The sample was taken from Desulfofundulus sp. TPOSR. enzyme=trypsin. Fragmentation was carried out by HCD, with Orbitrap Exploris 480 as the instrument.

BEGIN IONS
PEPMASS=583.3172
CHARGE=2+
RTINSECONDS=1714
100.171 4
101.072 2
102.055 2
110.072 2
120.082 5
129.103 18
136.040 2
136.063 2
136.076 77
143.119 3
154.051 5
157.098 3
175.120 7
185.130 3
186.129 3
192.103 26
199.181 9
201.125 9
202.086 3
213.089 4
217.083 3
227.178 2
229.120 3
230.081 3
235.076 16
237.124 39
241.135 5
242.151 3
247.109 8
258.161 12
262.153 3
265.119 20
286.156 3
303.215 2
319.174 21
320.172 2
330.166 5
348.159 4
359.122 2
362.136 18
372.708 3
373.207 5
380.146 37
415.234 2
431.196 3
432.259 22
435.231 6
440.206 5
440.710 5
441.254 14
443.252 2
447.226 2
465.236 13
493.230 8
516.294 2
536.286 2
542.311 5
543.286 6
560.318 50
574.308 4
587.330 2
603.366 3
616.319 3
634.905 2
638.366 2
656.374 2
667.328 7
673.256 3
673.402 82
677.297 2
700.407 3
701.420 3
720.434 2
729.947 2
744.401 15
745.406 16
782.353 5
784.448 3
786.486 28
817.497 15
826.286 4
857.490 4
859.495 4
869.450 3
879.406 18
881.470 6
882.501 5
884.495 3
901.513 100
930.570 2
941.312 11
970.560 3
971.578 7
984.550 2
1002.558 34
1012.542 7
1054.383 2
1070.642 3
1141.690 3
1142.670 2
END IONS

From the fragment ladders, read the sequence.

Precursor m/z 583.3172, charge 2+, neutral mass 1164.620 Da.

Here is the y series, read from the C-terminus and starting from water plus a proton (19.018):
y1 175.120: +156.102 = R
y2 262.153: +87.033 = S
y3 319.174: +57.021 = G
y4 432.259: +113.085 = L/I
y5 560.318: +128.059 = Q
y6 673.402: +113.084 = L/I
y7 786.486: +113.084 = L/I
y8 901.513: +115.027 = D
y9 1002.558: +101.045 = T
From the final y ion to the full peptide (MH+): 163.07 = Y

The b ladder begins at 1.007 (a proton) and is read from the N-terminus:
b2 265.119: +264.112 = maybe T + Y; order not shown
b3 380.146: +115.027 = D
b4 493.230: +113.084 = L/I

Peptide match YTDILQIGSR; calc. mass 1164.614 Da. Caveat: nothing in these steps tells L from I.

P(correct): 99%
Interpreted peaks:
* 175.120 = y(1)
* 262.153 = y(2)
* 319.174 = y(3)
* 432.259 = y(4)
* 560.318 = y(5)
* 673.402 = y(6)
* 786.486 = y(7)
* 901.513 = y(8)
* 1002.558 = y(9)
* 265.119 = b(2)
* 380.146 = b(3)
* 493.230 = b(4)
* 415.234 = y(4)-NH3
* 542.311 = y(5)-H2O
* 543.286 = y(5)-NH3
* 656.374 = y(6)-NH3
* 884.495 = y(8)-NH3
* 984.550 = y(9)-H2O
* 247.109 = b(2)-H2O
* 362.136 = b(3)-H2O
* 237.124 = a(2)
* 465.236 = a(4)
* 574.308 = p-H2O^2
* 199.181 = int(IL-CO)
* 201.125 = int(DI-CO)
* 217.083 = int(TD)
* 227.178 = int(IL)
* 229.120 = int(DI)
* 242.151 = int(LQ)
* 330.166 = int(TDI)
* 443.252 = int(TDIL)
* 101.072 = immonium Q
* 136.076 = immonium Y